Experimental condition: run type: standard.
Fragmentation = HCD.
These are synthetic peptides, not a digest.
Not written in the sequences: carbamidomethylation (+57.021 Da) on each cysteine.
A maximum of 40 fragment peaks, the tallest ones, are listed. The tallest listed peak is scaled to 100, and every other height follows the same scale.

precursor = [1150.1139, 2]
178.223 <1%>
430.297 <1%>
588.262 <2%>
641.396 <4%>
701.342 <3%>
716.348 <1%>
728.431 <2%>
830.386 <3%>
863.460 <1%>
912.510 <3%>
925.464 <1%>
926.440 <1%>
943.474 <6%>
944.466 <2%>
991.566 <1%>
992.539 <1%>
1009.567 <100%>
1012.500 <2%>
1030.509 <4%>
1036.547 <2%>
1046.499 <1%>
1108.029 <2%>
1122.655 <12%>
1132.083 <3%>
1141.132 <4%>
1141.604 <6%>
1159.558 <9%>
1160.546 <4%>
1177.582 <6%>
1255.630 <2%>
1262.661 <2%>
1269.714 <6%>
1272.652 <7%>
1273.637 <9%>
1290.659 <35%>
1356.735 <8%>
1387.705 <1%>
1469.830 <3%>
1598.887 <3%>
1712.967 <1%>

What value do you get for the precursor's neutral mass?
From (m/z − 1.00728) × 2 we get 2298.213 Da.

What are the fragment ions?
y4 = 430.297 | y6 = 641.396 | y7 = 728.431 | y9 = 912.510 | y10 = 1009.567 | y11 = 1122.655 | y12 = 1269.714 | y13 = 1356.735 | y14 = 1469.830 | y15 = 1598.887 | y20²⁺ = 1036.547 | b6 = 588.262 | b7 = 701.342 | b8 = 830.386 | b9 = 943.474 | b10 = 1030.509 | b11 = 1177.582 | b12 = 1290.659 | b13 = 1387.705 | y10-H2O = 991.566 | y10-NH3 = 992.539 | b9-H2O = 925.464 | b9-NH3 = 926.440 | b10-H2O = 1012.500 | b11-H2O = 1159.558 | b11-NH3 = 1160.546 | b12-H2O = 1272.652 | b12-NH3 = 1273.637 | a12 = 1262.661 | parent-NH3²⁺ = 1141.604

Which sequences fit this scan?
NISSGEIELSFLPPSSPNGIIK
Certainty: confident, 99%